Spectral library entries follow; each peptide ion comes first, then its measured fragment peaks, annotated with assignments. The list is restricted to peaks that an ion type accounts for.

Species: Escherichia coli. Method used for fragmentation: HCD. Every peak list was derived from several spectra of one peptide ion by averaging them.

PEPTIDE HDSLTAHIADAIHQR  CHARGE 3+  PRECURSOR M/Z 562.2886
175.119 : 56.3% = y1
253.093 : 29.8% = b2
381.680 : 70.3% = b7++
440.237 : 16.0% = y3
607.281 : 30.8% = b6-H2O
624.359 : 48.5% = y5
625.289 : 60.4% = b6
739.385 : 37.4% = y6
810.422 : 100.0% = y7
Assignment confidence: 99%

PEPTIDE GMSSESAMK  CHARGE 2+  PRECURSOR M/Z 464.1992
129.103 : 100.0% = y1-H2O
130.087 : 21.4% = y1-NH3
147.113 : 34.0% = y1
161.074 : 75.5% = a2
189.069 : 25.5% = b2
278.153 : 36.8% = y2
349.190 : 14.2% = y3
436.222 : 29.5% = y4
565.266 : 17.9% = y5
652.301 : 26.1% = y6
721.322 : 10.1% = y7-H2O
739.331 : 89.1% = y7
Assignment confidence: 99%

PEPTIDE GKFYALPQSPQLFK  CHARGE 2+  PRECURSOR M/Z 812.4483
120.081 : 8.4% = Imm-F
129.102 : 34.1% = y1-H2O
130.087 : 4.2% = y1-NH3
136.076 : 8.6% = Imm-Y
147.113 : 8.1% = y1
169.097 : 3.8% = b2-NH3
186.124 : 26.5% = b2
226.119 : 5.8% = int PQ
283.144 : 5.5% = int FY-CO
294.182 : 7.2% = y2
311.139 : 9.0% = int FY
315.182 : 13.5% = b3-H2O
333.193 : 14.9% = b3
382.176 : 19.0% = int FYA
407.266 : 3.4% = y3
468.263 : 5.4% = a4
495.261 : 4.4% = int FYAL
496.257 : 8.4% = b4
510.272 : 2.8% = int KFYA
517.315 : 3.7% = y4-H2O
538.264 : 7.3% = int PQSPQ
539.300 : 4.0% = a5
567.294 : 11.6% = b5
632.378 : 21.1% = y5
652.380 : 9.9% = a6
662.368 : 3.7% = b6-H2O
680.378 : 24.6% = b6
719.410 : 11.5% = y6
926.512 : 3.2% = y8-H2O
927.504 : 2.9% = y8-NH3
944.521 : 100.0% = y8
1057.607 : 20.8% = y9
1128.643 : 18.5% = y10
1291.707 : 13.9% = y11
1438.775 : 7.7% = y12
Assignment confidence: 99%

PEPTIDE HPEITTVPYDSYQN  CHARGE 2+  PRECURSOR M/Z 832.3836
101.071 : 18.0% = Imm-Q
110.071 : 27.4% = Imm-H
133.061 : 9.9% = y1
136.076 : 100.0% = Imm-Y
227.102 : 17.4% = int PE
235.119 : 46.2% = b2
243.109 : 48.9% = y2-H2O
244.093 : 35.2% = y2-NH3
261.121 : 39.0% = y2
292.129 : 19.5% = int YQ
340.187 : 14.0% = int PEI
346.151 : 34.2% = b3-H2O
364.162 : 11.1% = b3
376.150 : 56.2% = int PYD
463.182 : 24.9% = int PYDS
477.246 : 12.7% = b4
661.330 : 29.1% = b6-H2O
679.341 : 17.7% = b6
750.415 : 17.6% = a7
754.306 : 13.2% = int PYDSYQ
760.399 : 57.3% = b7-H2O
778.409 : 52.5% = b7
886.361 : 19.6% = y7
1222.580 : 10.6% = b11-H2O
Assignment confidence: 99%

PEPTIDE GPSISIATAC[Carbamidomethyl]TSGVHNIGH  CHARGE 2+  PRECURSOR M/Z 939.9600
127.087 : 34.6% = a2
155.082 : 48.5% = b2
156.077 : 45.5% = y1
213.099 : 52.8% = y2
224.103 : 79.8% = b3-H2O
242.114 : 100.0% = b3
252.109 : 18.0% = int HN
326.182 : 17.6% = y3
327.203 : 50.9% = a4
337.187 : 46.9% = b4-H2O
355.197 : 19.8% = b4
424.219 : 34.6% = b5-H2O
440.225 : 31.7% = y4
442.230 : 16.3% = b5
537.305 : 19.5% = b6-H2O
577.285 : 79.2% = y5
733.376 : 25.7% = y7
820.409 : 23.3% = y8
921.457 : 29.3% = y9
1081.486 : 40.0% = y10
1152.523 : 44.8% = y11
1253.569 : 64.8% = y12
1324.607 : 83.8% = y13
1437.686 : 23.8% = y14
1524.726 : 38.9% = y15
Assignment confidence: 99%

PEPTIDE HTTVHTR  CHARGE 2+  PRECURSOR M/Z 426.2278
110.071 : 100.0% = Imm-H
112.087 : 2.1% = Imm-R-NH3
158.092 : 2.5% = y1-NH3
175.119 : 18.5% = y1
211.119 : 6.2% = a2
221.104 : 4.3% = b2-H2O
237.135 : 1.9% = int VH
239.114 : 13.0% = b2
259.140 : 1.7% = y2-NH3
276.167 : 3.9% = y2
395.209 : 2.1% = y3-H2O
396.200 : 7.7% = y3-NH3
413.226 : 5.9% = y3
417.223 : 9.5% = parent-H2O++
421.220 : 2.1% = b4-H2O
512.294 : 5.6% = y4
595.332 : 2.2% = y5-H2O
596.318 : 2.2% = y5-NH3
613.342 : 21.5% = y5
696.379 : 2.9% = y6-H2O
697.366 : 3.3% = y6-NH3
714.389 : 27.5% = y6
Assignment confidence: 99%